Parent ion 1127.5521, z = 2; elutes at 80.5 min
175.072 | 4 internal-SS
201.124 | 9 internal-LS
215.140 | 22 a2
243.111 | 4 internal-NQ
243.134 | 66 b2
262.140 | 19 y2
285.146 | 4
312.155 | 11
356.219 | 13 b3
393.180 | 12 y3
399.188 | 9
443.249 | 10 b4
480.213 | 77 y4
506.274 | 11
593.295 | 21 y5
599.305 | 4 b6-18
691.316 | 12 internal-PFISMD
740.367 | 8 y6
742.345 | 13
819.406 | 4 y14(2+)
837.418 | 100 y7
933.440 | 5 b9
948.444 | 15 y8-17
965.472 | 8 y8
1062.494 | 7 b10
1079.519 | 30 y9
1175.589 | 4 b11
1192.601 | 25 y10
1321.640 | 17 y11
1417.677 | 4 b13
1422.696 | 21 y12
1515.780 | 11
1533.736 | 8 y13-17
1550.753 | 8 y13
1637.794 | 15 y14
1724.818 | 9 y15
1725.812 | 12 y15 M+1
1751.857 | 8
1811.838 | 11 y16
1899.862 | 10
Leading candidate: IELSSSSQTEINQPFISMDK
Reliability: 99%
Formula: C96H156N24O36S; Calculated monoisotopic mass: 2253.0835 Da; Share of listed intensity explained: 88%; Taxon: Paracoccus denitrificans; Measured neutral mass: 2253.090 Da; Order taken from the database: I1-E2, D19-K20

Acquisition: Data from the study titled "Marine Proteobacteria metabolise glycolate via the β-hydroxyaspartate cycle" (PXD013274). Species of origin: Paracoccus denitrificans PD1222. Sample conditions: strain: PD1222; material: cells; time: mid-exponential phase; extract: SDS lysate, tryptic peptides (SP3). The sample was digested using trypsin. Instrument of acquisition: Q Exactive.